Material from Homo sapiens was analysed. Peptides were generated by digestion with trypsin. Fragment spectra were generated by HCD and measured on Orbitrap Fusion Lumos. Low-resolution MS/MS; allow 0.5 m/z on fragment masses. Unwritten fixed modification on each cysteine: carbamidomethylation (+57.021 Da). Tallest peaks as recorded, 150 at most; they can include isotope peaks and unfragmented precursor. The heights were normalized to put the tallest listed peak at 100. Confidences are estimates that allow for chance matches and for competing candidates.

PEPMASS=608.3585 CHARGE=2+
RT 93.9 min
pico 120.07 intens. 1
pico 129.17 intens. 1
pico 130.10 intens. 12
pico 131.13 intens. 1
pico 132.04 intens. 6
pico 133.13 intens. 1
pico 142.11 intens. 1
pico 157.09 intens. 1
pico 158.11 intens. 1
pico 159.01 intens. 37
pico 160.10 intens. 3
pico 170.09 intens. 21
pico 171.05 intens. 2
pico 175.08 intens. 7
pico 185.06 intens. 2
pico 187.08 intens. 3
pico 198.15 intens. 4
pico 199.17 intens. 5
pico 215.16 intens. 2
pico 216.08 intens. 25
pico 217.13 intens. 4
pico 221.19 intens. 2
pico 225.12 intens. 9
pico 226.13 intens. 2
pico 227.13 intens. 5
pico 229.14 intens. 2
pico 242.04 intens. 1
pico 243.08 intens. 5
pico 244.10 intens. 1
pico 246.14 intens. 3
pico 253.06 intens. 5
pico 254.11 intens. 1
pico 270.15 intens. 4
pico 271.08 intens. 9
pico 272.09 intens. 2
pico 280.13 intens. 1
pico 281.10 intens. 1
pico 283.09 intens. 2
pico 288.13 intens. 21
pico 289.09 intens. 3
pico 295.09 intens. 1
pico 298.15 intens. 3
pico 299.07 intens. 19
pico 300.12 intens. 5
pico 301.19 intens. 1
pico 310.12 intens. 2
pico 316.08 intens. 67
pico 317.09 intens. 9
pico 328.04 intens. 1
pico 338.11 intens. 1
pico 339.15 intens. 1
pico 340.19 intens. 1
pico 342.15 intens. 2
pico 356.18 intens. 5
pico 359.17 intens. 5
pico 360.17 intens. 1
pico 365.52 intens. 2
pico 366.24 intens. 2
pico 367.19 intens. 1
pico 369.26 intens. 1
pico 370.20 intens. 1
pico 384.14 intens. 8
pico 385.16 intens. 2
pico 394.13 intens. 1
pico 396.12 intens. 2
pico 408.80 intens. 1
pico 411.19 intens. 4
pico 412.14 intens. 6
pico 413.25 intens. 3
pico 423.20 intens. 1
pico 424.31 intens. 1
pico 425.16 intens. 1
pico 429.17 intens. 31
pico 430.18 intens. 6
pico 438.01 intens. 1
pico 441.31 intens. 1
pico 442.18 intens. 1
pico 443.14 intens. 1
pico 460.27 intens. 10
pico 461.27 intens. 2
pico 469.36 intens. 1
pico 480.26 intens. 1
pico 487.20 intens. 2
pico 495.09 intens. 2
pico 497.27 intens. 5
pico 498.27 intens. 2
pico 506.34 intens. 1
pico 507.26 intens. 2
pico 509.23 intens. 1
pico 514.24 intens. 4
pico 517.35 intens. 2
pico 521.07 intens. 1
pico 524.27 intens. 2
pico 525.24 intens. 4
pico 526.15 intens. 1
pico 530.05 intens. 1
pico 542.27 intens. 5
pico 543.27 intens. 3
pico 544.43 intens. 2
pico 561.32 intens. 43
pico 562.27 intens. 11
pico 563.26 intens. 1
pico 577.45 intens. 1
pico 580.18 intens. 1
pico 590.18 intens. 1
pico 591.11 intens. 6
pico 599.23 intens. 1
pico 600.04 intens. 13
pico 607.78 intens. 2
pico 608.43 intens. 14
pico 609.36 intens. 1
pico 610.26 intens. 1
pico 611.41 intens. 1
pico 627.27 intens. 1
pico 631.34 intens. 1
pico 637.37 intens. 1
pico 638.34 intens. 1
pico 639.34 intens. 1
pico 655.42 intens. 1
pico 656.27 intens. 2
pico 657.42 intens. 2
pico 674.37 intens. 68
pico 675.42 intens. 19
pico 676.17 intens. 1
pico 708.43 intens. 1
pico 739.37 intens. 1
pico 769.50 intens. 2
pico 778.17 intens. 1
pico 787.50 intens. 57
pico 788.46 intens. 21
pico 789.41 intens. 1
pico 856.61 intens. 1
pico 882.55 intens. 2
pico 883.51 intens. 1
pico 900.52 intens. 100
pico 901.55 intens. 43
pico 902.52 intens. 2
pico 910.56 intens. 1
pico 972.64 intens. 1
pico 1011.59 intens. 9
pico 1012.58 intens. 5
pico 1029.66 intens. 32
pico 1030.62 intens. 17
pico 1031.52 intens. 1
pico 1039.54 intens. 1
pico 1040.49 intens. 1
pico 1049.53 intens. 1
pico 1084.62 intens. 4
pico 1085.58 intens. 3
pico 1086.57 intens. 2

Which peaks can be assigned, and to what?
175.08 (y1); 246.14 (y2); 359.17 (y3); 460.27 (y4); 561.32 (y5); 674.37 (y6); 787.50 (y7); 900.52 (y8); 1029.66 (y9); 316.08 (b2); 429.17 (b3); 542.27 (b4); 342.15 (y3-NH3); 769.50 (y7-H2O); 882.55 (y8-H2O); 1011.59 (y9-H2O); 298.15 (b2-H2O); 299.07 (b2-NH3); 411.19 (b3-H2O); 288.13 (a2); 514.24 (a4); 360.17 (y3 13C); 430.18 (b3 13C); 461.27 (y4 13C); 562.27 (y5 13C); 675.42 (y6 13C); 788.46 (y7 13C); 901.55 (y8 13C); 1030.62 (y9 13C)

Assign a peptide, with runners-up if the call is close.
WELLLTTIAR
Confidence in the match: 0.99

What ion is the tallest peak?
Identity of m/z 900.52: y8 - the last 8 residues (LLLTTIAR), charge 1+.

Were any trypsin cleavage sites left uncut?
There are none.

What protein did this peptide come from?
Alpha-actinin-2 (ACTN2, P35609), residues 724 to 733.

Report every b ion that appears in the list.
b2, b3 and b4.